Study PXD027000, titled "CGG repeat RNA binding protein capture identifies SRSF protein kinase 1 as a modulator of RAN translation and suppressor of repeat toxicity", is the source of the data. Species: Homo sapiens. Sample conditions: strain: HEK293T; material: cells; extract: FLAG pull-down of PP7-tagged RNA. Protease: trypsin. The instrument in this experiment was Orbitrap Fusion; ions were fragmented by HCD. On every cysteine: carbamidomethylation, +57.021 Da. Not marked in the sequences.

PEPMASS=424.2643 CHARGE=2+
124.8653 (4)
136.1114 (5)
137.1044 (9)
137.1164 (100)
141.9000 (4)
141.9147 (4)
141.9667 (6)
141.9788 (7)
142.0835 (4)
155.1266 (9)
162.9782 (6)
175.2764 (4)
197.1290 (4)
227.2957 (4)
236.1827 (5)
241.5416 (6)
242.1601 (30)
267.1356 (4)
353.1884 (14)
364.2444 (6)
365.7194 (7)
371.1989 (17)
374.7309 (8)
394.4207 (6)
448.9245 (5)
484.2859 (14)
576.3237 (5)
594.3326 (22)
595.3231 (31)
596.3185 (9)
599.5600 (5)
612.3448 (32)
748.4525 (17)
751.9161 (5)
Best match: K[+8.0142]VGALESK[+8.0142] (moderate, 80%); alternatively VK[+8.0142]GALESK[+8.0142] (very weak, 15%)
Neutral mass: 846.514 Da
Annotation under the best match:
y1-H2O+ 137.12
y6+ 612.34
y6-NH3+ 595.32
y2+ 242.16
y6-H2O+ 594.33
y3+ 371.20
y3-H2O+ 353.19
y4+ 484.29
y1+ 155.13
b4+ 364.24
b2+ 236.18